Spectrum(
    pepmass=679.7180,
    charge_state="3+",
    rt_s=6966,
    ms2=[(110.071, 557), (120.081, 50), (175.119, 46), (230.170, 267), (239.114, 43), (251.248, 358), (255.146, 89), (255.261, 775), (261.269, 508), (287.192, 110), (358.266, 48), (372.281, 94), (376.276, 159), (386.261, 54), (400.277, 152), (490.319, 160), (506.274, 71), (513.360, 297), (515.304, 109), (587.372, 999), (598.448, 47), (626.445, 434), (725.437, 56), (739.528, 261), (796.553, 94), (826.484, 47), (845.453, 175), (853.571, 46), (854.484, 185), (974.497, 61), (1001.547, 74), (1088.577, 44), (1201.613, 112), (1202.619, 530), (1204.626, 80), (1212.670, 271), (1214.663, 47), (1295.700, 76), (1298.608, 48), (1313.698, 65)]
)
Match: (tmt)-GIILIGGEDDTHPNK(tmt)
Probability: 99%
Modifications: a TMT 6/10/11-plex tag on the N-terminus and a TMT 6/10/11-plex tag on K15; Formula: C84[13C]8H151N21[15N]2O28; Calculated mass: 2036.1308 Da; Precursor error: +0.7 ppm; Intensity explained: 54%; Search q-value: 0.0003; Source protein: PITH domain-containing protein (MGAL_10B063824, A0A8B6E2U6); Protein's organism: Mytilus galloprovincialis; Order not shown by the fragments: E8-D10, T11-H12
Peak assignments: H immonium = 110.071; cleaved tag = 230.170; internal TH = 239.114; b1 = 287.192; y1-H2O = 358.266; a2 = 372.281; y1 = 376.276; b2 = 400.277; y2 = 490.319; b3 = 513.360; y3 = 587.372; a4 = 598.448; b4 = 626.445; b5 = 739.528; b6 = 796.553; b7 = 853.571; b10 = 1212.670; b11-H2O = 1295.700; y10 = 1298.608

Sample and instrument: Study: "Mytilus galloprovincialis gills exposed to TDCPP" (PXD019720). The material is from Mytilus galloprovincialis. Sample details: run type: fraction series; material: gills; mixed conditions: control, solvent control (acetone) and TDCPP 10 µg/L at 7 and 28 days; extract: high pH reversed-phase peptide fraction; fraction: fraction 4. Proteins were subjected to digestion with trypsin. Which instrument? LTQ Orbitrap Elite.